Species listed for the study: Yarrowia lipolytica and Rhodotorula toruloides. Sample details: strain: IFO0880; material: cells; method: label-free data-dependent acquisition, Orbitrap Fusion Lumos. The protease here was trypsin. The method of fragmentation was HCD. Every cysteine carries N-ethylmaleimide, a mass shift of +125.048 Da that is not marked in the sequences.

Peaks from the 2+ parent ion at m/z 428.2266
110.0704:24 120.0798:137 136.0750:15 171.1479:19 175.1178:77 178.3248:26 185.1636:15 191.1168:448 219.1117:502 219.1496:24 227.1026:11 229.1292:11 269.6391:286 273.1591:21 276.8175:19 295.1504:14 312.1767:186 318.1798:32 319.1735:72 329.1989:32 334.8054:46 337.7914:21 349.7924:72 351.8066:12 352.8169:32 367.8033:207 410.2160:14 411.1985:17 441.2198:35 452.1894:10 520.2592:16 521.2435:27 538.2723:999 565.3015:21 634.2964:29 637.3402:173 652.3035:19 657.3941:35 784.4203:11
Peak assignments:
- 538.2723: y4
- 219.1117: b2
- 191.1168: a2
- 269.6391: y4^2
- 312.1767: y2
- 637.3402: y5
- 120.0798: immonium F
- 175.1178: y1
- 319.1735: y5^2
- 441.2198: y3
- 318.1798: b3
- 521.2435: y4-NH3
- 110.0704: immonium H
- 520.2592: y4-H2O
- 295.1504: y2-NH3
- 227.1026: internal-PE
Candidate: AFVPEHR - 0.99
Modified residues: none
Precursor mass error: -1.4 ppm
Explained intensity: 81%
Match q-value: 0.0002